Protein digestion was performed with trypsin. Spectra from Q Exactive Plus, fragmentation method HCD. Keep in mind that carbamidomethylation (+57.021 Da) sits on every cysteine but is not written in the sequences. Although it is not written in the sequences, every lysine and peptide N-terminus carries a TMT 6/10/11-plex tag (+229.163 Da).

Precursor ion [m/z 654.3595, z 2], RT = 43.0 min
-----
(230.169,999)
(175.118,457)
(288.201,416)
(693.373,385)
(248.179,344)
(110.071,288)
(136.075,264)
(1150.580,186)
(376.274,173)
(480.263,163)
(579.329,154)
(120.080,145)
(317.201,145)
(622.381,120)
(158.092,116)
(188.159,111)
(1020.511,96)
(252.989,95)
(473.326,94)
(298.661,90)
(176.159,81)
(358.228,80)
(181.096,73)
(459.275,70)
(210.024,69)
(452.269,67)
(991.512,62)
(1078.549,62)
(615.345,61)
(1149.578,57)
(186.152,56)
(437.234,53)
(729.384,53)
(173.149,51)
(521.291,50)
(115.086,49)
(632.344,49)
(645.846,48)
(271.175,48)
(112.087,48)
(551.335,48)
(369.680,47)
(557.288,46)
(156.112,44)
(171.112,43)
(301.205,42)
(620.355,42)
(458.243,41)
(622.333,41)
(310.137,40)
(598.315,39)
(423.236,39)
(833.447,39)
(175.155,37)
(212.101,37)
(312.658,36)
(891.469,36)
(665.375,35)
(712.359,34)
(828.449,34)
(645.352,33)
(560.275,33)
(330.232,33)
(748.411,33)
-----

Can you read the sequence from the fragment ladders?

For the precursor at m/z 654.3595 in charge state 2+, the neutral mass is 1306.704 Da.

y series from the C-terminal end, starting value H2O + H+ (19.018):
y1 175.118: +156.100 = R
y2 288.201: +113.083 = L/I
y ion 615.345: +327.144 = a stretch that the mass alone does not identify
y ion 729.384: +114.039 = N
y ion 828.449: +99.065 = V
y ion 991.512: +163.063 = Y
The whole peptide (MH+) lies 316.20 above the last y ion, matching S with the terminal +229.16

b ladder (N-terminus first), start = proton (1.007):
b1 317.201: +316.194 = S with the terminal +229.16
b2 480.263: +163.062 = Y
b3 579.329: +99.066 = V
b4 693.373: +114.044 = N
b6 891.469: +198.096 = possibly P + T
b7 1020.511: +129.042 = E
From: last b ion; to: whole peptide (MH+ - H2O); difference: 269.19 = possibly L/I + R

From these steps alone: SYVN{198.096}ELR. L is written for L/I.

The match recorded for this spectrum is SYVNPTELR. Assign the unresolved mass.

198.096 Da is PT, whose residues add up to 198.100.
Calculated mass 1306.708 Da; observed 1306.704 Da.

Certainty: 99%
Assignments: {"R-NH3 immonium": 112.09, "Y immonium": 136.08, "y1-NH3": 158.09, "y1": 175.12, "tag ion": 230.17, "y2-NH3": 271.18, "y2": 288.20, "b1": 317.20, "a2": 452.27, "b2": 480.26, "a3": 551.34, "b3": 579.33, "y5-NH3": 598.32, "y5": 615.35, "parent-H2O^2": 645.35, "parent-NH3^2": 645.85, "a4": 665.38, "b4": 693.37, "y6-NH3": 712.36, "y6": 729.38, "y7": 828.45, "b6": 891.47, "y8": 991.51, "b7": 1020.51}